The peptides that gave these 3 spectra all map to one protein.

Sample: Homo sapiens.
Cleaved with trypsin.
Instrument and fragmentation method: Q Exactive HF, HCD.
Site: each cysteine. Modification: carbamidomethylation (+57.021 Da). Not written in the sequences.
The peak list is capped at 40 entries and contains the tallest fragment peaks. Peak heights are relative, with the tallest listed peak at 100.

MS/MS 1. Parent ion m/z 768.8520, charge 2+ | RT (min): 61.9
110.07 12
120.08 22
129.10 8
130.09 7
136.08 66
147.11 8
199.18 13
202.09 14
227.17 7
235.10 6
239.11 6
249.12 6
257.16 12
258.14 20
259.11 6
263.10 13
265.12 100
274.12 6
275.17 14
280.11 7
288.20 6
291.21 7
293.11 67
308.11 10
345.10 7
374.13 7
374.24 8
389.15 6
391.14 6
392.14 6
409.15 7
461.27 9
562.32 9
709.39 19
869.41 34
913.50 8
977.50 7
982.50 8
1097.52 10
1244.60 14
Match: YEFDICFTSVQK
Estimated confidence: 0.99
Assignments:
- 265.12: a2
- 293.11: b2
- 136.08: imm(Y)
- 869.41: y7
- 120.08: imm(F)
- 258.14: y2-NH3
- 709.39: y6
- 275.17: y2
- 1244.60: y10
- 263.10: internal-FD
- 257.16: y2-H2O
- 308.11: internal-CF
- 1097.52: y9
- 461.27: y4
- 562.32: y5
- 982.50: y8
- 374.24: y3
- 147.11: y1
- 129.10: y1-H2O
- 130.09: y1-NH3
- 374.13: internal-EFD-H2O
- 409.15: internal-CFT
- 280.11: internal-CF-CO
- 392.14: internal-EFD
- 391.14: internal-CFT-H2O
- 249.12: internal-FT
- 389.15: internal-DIC
- 274.12: internal-IC
- 235.10: internal-FD-CO

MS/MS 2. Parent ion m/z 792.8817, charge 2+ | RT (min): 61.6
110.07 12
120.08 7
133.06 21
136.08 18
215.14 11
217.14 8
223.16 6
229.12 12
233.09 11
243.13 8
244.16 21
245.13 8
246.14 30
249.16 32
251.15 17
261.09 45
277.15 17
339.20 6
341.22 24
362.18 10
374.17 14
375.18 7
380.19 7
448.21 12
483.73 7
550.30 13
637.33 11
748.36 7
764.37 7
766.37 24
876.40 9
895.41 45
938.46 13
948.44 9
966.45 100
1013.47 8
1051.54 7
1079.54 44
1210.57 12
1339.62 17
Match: HLEGLSEEAIMELN
Estimated confidence: 0.99
Assignments:
- 966.45: b9
- 261.09: internal-ME
- 895.41: b8
- 1079.54: b10
- 246.14: y2
- 766.37: b7
- 133.06: y1
- 251.15: b2
- 1339.62: b12
- 374.17: internal-IME
- 938.46: a9
- 550.30: b5
- 1210.57: b11
- 229.12: y2-NH3
- 110.07: imm(H)
- 448.21: b8++
- 233.09: internal-ME-CO
- 637.33: b6
- 215.14: internal-LE-CO
- 362.18: b3-H2O
- 948.44: y8
- 217.14: internal-IM-CO
- 245.13: internal-IM
- 243.13: internal-LE
- 1051.54: a10
- 748.36: b7-H2O
- 483.73: b9++
- 375.18: y3
- 380.19: b3
- 223.16: a2

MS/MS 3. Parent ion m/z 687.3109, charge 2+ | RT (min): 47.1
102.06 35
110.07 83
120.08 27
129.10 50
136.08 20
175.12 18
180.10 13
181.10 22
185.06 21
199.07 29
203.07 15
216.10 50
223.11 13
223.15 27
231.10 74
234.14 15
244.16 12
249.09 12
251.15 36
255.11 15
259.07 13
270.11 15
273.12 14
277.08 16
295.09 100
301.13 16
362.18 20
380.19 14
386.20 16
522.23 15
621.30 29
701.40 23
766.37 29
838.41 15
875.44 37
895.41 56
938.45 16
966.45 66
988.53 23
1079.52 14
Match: HLEGLSEEAIM[+15.9949]E
Estimated confidence: 0.99
Assignments:
- 295.09: y2
- 110.07: imm(H)
- 231.10: y2-CH4SO
- 966.45: b9
- 895.41: b8
- 251.15: b2
- 102.06: imm(E)
- 766.37: b7
- 223.15: a2
- 362.18: b3-H2O
- 277.08: y2-H2O
- 380.19: b3

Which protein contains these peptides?
Phosphoglycerate mutase 1 (PGAM1, P18669).

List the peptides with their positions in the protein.
YEFDICFTSVQK (50-61), HLEGLSEEAIME (196-207), HLEGLSEEAIMELN (196-209).

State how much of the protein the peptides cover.
26 of 254 residues; coverage 10%.